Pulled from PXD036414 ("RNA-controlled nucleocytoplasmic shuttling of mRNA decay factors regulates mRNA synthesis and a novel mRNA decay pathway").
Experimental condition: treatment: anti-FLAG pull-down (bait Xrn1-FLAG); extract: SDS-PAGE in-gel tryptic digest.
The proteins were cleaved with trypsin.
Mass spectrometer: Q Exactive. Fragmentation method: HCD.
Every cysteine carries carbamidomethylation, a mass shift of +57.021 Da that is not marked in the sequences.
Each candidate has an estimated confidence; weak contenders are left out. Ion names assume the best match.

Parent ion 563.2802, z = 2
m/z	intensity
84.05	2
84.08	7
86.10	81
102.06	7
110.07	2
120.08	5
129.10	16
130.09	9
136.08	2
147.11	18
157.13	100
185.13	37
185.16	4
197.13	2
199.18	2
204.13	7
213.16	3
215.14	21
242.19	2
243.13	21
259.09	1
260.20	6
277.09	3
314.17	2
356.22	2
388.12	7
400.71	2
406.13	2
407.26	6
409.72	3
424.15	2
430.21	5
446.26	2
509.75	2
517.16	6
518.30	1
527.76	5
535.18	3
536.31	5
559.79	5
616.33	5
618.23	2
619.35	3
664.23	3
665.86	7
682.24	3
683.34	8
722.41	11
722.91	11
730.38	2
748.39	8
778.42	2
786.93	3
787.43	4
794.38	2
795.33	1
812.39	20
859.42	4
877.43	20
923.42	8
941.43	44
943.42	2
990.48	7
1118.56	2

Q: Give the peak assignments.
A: 147.11 is y1 +K, 260.20 is y2 +I, 407.26 is y3 +F, 536.31 is y4 +E, 683.34 is y5 +M[Oxidation], 812.39 is y6 +E, 941.43 is y7 +E, 527.76 is y8++ +L, 185.13 is b2 +AL, 314.17 is b3 +E, 129.10 is y1-H2O, 130.09 is y1-NH3, 242.19 is y2-H2O, 518.30 is y4-H2O, 619.35 is y5-CH4SO, 748.39 is y6-CH4SO, 794.38 is y6-H2O, 877.43 is y7-CH4SO, 923.42 is y7-H2O, 157.13 is a2, 259.09 is EE internal, 277.09 is EM[Oxidation] internal, 388.12 is EEM[Oxidation]-H2O internal, 406.13 is EEM[Oxidation] internal, 424.15 is M[Oxidation]EF internal, 84.05 is imm(E-H2O), 84.08 is imm(K-NH3), 86.10 is imm(L/I), 102.06 is imm(E), 120.08 is imm(F)

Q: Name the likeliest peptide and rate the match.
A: ALEEM[Oxidation]EFIK - confident
Likely interfering peptide: LEIVLKGDEKDLEGK, charge 3, m/z 562.65; its peaks: 204.13 is y2, 243.13 is b2, 356.22 is b3, 446.26 is y4, 990.48 is y9, 1118.56 is y10